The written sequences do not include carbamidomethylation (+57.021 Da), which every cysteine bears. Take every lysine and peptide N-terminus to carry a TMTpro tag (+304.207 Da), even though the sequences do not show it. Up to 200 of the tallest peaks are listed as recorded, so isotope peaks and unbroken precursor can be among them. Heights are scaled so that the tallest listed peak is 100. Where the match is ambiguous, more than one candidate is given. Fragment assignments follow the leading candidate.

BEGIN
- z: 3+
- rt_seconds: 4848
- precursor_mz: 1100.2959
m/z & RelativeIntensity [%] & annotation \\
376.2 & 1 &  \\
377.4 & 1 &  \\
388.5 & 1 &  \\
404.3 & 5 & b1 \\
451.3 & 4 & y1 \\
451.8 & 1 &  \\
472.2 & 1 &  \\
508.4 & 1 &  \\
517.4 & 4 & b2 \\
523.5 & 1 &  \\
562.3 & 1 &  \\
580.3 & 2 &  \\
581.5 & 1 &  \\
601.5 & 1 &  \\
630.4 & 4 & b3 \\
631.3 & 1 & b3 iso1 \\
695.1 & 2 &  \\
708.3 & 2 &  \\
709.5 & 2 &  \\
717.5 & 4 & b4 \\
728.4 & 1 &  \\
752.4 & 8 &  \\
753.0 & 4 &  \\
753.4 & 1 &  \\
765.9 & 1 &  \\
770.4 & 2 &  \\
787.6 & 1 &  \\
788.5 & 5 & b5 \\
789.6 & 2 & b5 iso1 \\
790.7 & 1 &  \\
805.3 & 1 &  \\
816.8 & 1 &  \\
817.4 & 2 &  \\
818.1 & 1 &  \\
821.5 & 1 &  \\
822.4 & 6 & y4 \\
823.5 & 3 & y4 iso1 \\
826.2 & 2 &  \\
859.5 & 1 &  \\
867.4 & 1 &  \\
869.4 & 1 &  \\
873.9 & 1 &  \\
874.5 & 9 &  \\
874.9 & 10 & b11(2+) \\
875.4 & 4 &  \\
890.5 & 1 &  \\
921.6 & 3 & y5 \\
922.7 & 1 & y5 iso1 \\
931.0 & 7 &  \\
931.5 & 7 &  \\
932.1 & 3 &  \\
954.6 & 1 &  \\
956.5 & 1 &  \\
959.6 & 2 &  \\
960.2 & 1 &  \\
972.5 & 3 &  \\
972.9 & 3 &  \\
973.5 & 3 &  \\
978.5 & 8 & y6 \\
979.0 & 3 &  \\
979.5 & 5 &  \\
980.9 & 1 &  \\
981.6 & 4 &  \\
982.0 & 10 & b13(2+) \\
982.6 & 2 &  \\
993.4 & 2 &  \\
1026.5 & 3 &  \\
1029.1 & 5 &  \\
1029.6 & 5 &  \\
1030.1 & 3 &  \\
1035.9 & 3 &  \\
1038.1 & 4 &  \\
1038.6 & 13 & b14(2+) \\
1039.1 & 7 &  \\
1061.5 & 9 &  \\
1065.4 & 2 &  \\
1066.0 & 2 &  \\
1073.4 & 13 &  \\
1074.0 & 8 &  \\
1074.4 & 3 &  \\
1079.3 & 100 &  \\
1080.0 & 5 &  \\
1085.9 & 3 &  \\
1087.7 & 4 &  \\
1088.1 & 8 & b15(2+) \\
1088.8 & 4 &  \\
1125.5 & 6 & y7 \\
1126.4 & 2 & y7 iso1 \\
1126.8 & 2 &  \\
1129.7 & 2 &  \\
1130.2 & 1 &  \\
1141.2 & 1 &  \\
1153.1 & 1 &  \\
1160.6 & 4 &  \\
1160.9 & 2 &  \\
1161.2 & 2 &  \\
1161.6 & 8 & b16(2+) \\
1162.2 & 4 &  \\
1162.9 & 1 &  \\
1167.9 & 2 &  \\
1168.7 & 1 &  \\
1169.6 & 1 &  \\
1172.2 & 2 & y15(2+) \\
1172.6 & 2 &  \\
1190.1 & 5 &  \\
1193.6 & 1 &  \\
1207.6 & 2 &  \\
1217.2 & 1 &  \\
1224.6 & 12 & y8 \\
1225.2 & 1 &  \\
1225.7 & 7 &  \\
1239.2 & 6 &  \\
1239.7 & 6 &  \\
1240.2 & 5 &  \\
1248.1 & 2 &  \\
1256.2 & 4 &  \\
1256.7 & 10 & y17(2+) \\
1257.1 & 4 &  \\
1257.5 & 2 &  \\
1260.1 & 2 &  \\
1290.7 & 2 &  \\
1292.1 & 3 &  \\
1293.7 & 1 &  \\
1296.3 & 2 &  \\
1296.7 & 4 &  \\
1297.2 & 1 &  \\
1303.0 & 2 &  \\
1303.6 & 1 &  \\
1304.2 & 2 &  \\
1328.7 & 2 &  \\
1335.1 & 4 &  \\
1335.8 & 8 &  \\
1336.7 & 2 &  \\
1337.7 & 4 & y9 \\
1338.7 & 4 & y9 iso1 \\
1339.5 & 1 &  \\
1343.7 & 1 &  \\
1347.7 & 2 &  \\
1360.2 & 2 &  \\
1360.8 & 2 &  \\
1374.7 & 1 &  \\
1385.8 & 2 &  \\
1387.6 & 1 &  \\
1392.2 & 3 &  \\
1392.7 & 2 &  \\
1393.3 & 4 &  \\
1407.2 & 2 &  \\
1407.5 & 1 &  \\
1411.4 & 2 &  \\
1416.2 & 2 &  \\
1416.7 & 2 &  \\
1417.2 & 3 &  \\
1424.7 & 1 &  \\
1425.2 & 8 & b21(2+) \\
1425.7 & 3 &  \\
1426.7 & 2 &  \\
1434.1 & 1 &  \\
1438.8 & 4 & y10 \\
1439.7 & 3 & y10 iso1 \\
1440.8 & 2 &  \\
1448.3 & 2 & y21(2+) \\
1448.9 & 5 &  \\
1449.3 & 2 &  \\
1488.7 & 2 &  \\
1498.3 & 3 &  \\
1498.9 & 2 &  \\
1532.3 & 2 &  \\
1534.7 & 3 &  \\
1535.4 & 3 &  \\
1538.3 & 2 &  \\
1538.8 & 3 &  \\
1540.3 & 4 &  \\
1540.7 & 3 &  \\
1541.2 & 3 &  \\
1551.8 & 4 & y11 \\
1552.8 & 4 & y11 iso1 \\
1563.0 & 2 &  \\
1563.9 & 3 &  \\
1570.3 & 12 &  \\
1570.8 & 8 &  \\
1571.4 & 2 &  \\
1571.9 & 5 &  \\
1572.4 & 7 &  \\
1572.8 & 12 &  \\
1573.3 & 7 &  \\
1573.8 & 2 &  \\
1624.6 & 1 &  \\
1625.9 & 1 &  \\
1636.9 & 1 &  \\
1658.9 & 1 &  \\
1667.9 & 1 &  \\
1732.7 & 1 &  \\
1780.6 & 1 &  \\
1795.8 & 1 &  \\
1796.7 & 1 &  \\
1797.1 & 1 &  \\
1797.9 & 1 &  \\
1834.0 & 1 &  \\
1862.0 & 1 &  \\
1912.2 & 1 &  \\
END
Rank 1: VLISAPAKDEDITIVM[+15.9949]GVNQEK
Match confidence: 0.99
Mods: oxidation on M16 | Formula: C127[13C]21H251N29[15N]6O45S | Calculated monoisotopic mass: 3297.8676 Da | Precursor error: -0.5 ppm | Explained intensity: 23% | Cleavages seen: 15 of 21 | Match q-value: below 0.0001 | Source protein: NAD-dependent glyceraldehyde-3-phosphate dehydrogenase (KY5_1871c, A0A291Q5A1) | Protein positions: 118-139 | Species: Streptomyces formicae | Neutral mass: 3297.866 Da

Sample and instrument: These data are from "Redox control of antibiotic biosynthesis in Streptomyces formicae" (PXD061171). Taxon: Streptomyces formicae. Protein digestion was performed with trypsin. MS instrument: Orbitrap Eclipse | fragmentation: CID. Fragments were measured at unit resolution, so match them within 0.5 m/z.